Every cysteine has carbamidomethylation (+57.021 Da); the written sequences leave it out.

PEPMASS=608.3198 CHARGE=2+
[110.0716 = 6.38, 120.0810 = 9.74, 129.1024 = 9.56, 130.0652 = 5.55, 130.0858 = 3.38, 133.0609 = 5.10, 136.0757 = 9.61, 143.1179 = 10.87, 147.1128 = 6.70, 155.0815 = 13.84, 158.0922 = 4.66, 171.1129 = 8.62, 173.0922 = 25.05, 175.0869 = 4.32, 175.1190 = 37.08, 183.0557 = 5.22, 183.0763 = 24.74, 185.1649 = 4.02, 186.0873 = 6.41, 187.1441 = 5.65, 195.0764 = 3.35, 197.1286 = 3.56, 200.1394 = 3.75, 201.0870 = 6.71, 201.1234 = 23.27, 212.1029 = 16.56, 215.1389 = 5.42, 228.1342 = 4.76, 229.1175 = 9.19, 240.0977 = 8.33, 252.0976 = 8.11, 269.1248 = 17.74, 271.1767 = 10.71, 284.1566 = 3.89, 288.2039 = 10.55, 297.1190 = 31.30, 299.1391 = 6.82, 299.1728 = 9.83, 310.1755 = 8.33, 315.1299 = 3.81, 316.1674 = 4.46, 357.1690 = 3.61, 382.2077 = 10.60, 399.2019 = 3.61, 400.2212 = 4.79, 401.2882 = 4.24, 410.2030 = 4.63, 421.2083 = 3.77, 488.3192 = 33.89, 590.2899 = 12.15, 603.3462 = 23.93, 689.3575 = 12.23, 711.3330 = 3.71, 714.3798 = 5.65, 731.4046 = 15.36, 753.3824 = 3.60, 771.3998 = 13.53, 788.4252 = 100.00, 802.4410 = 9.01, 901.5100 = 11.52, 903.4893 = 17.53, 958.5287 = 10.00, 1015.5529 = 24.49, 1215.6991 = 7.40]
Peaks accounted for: GL-CO internal at 143.1179, y1-NH3 at 158.0922, GL internal at 171.1129, a2 at 173.0922, y1 at 175.1190, b2-H2O at 183.0763, GQ internal at 186.0873, b2 at 201.0870, SL internal at 201.1234, GGL internal at 228.1342, b3-H2O at 240.0977, y2-NH3 at 271.1767, y2 at 288.2039, b4-H2O at 297.1190, LGQ internal at 299.1728, b4 at 315.1299, y3 at 401.2882, b5-H2O at 410.2030, y4 at 488.3192, y5 at 603.3462, y6-NH3 at 714.3798, y6 at 731.4046, y7-NH3 at 771.3998, y7 at 788.4252, y8 at 901.5100, y9 at 958.5287, y10 at 1015.5529
First choice: EAGGLGQDSLLR
ID confidence: near certain, 99%
Not ruled out: none in contention
PTMs: none
Molecular formula: C50H86N16O19
Share of listed intensity explained: 64%
Cleavages seen: 10 of 11
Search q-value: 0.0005
Precursor neutral mass: 1214.625 Da

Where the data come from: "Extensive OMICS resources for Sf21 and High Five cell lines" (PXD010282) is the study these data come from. Species listed for the study: Spodoptera frugiperda and Trichoplusia ni. Recorded for this sample: strain: Sf21; material: cells; extract: tryptic peptides, high pH reversed-phase prefractionated; method: MaxQuant Andromeda peak list, HCD FTMS. Digestion: trypsin. Fragment peaks have been charge-reduced to 1+ wherever their charge could be determined.